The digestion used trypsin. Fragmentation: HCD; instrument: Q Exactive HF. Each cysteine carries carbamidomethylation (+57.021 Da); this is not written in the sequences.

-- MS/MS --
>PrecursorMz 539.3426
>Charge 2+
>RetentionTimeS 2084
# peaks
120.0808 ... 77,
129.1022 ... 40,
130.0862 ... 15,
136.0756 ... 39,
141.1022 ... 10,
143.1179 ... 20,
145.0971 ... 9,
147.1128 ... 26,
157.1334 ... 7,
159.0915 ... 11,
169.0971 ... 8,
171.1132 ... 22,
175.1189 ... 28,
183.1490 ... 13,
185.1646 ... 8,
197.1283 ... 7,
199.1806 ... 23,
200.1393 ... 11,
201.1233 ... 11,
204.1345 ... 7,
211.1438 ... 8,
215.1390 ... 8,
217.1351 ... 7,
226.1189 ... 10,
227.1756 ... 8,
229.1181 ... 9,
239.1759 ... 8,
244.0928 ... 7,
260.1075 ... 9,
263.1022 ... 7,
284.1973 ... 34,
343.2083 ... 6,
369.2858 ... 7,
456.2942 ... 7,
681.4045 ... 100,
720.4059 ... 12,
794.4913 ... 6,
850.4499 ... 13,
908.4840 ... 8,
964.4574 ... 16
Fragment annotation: a2 143.1179, b2 171.1132, y1 175.1189, b3 284.1973, y3 343.2083, y4 456.2942, y6 681.4045, y7 794.4913
Shortlist:
1. LGLIPQIAPR: 0.99
Elemental formula: C50H88N14O12
Monoisotopic mass: 1076.6706 Da
Explained intensity: 33%
Observed mass: 1076.671 Da